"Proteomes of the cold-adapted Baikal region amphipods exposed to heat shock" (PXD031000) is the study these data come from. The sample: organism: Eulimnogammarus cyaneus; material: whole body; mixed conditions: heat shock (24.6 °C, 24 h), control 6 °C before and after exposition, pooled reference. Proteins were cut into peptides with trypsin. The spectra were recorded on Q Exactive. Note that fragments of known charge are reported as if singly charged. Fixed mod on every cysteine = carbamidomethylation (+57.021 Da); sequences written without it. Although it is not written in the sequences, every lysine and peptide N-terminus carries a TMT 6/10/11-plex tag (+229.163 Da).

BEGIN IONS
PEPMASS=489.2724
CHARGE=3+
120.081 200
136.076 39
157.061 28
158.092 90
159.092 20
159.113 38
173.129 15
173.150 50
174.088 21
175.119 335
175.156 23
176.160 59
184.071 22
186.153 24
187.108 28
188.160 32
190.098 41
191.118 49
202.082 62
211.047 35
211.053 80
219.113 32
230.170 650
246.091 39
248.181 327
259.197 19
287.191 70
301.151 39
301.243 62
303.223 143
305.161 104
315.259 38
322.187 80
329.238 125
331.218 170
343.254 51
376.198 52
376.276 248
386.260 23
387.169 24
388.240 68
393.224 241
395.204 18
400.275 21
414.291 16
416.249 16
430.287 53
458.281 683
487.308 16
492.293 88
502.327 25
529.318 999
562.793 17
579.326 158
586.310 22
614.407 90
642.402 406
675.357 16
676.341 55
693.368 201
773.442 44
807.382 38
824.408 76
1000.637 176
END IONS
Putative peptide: VEAIMNSVAFR, 99%
PTMs: only the fixed ones; Formula: C62[13C]4H109N16[15N]O18S; Precursor mass error: -0.5 ppm; Share of listed intensity explained: 73%; Backbone bonds with an ion: 10 of 10; Precursor neutral mass: 1464.795 Da; Residues the ladder does not order: none
Peak identities:
120.081 → immonium F
158.092 → y1-NH3
159.113 → SV-CO internal
174.088 → NS-CO internal
175.119 → y1
184.071 → NS-H2O internal
187.108 → SV internal
191.118 → AF-CO internal
202.082 → NS internal
219.113 → AF internal
230.170 → tag ion
246.091 → MN internal
301.151 → NSV internal
301.243 → a1
305.161 → y2-NH3
322.187 → y2
329.238 → b1
376.198 → y3-NH3
393.224 → y3
430.287 → a2
458.281 → b2
492.293 → y4
529.318 → b3
579.326 → y5
614.407 → a4
642.402 → b4
675.357 → y6-H2O
676.341 → y6-NH3
693.368 → y6
773.442 → b5
807.382 → y7-NH3
824.408 → y7